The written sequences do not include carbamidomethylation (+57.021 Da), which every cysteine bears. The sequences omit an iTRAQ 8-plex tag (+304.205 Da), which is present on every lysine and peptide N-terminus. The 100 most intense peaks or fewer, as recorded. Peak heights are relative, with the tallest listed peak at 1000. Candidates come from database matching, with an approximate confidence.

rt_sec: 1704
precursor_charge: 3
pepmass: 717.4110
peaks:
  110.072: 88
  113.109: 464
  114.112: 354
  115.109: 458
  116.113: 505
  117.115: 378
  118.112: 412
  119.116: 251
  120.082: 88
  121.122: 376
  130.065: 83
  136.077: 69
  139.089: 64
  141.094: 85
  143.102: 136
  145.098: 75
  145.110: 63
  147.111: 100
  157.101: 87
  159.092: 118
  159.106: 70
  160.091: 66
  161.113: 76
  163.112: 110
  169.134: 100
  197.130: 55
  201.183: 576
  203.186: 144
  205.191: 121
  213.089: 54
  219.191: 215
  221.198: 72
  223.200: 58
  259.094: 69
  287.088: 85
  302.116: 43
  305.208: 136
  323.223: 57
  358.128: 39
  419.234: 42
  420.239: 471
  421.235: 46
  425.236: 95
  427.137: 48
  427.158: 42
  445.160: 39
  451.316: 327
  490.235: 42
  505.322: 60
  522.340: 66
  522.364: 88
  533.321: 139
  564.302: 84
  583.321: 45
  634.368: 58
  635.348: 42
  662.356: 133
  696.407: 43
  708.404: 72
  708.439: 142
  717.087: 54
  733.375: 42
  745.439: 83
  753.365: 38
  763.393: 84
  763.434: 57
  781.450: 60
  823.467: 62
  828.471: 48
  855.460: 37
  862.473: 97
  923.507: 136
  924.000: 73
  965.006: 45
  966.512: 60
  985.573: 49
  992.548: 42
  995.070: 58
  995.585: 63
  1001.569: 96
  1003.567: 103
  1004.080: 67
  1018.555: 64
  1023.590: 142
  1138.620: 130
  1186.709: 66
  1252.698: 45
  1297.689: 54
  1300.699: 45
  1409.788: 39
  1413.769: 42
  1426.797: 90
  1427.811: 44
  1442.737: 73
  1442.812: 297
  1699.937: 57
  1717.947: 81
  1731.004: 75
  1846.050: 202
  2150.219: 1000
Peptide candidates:
1) DLETVRPVIDWAK | 99%
Mass error: -11.4 ppm | Bond coverage: 8 of 12 | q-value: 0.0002 | Precursor neutral mass: 2149.211 Da | Order taken from the database: T4-V5, R6-I9
Interpreted peaks: reporter ion at 113.11 | reporter ion at 114.11 | reporter ion at 115.11 | reporter ion at 116.11 | reporter ion at 117.12 | reporter ion at 118.11 | reporter ion at 119.12 | reporter ion at 121.12 | immonium W at 159.09 | b1 at 420.24 | internal PVID at 425.24 | y1 at 451.32 | a2 at 505.32 | y2 at 522.36 | b2 at 533.32 | a3 at 634.37 | b3 at 662.36 | y3 at 708.44 | y4 at 823.47 | b5 at 862.47 | b6-NH3 at 1001.57 | b10 at 1442.81 | b12 at 1699.94 | y12 at 1731.00

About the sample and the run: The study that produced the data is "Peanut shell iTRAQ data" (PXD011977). Source species: Arachis hypogaea. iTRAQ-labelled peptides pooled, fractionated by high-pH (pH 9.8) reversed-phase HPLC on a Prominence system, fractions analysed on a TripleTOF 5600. Conditions of this sample: run type: fraction series; material: shell; extract: high-pH reversed-phase peptide fraction; itraq channels: mixed treatment conditions. Proteolysis was carried out with trypsin. Instrument: TripleTOF 5600.